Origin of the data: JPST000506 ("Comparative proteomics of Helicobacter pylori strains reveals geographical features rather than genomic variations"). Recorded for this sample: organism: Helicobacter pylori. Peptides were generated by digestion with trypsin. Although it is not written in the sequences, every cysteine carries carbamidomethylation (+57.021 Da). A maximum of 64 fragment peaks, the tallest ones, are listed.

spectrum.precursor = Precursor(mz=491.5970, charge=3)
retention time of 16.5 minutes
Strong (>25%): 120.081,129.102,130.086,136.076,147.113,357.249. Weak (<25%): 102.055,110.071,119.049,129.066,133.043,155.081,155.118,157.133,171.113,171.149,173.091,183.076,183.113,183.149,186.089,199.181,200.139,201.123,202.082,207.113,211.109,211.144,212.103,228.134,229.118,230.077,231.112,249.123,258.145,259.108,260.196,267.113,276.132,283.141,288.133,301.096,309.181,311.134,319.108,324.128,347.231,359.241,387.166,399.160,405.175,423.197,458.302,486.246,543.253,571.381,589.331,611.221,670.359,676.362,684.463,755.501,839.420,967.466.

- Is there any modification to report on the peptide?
  No modifications to list.

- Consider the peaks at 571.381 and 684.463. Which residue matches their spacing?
  That is a gap of 113.082, so it matches leucine or isoleucine (L/I) (residue mass 113.084).

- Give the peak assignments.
  147.113: y1 +K, 260.196: y2 +I, 357.249: y3 +P, 458.302: y4 +T, 571.381: y5 +I, 684.463: y6 +I, 755.501: y7 +A, 129.102: y1-H2O, 130.086: y1-NH3, 183.076: b2-H2O, 311.134: b4-H2O, 102.055: a1, 173.091: a2, 301.096: internal-CGT-H2O, 319.108: internal-CGT, 133.043: C(cam) immonium

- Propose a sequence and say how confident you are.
  #1 EAGACGTAAIITPIK	0.99
Probably mixed in: EFQVGAYSNQSIK/3 at m/z 490.91, with 347.231: y3, 405.175: b3, 589.331: y5, 676.362: y6, 839.420: y7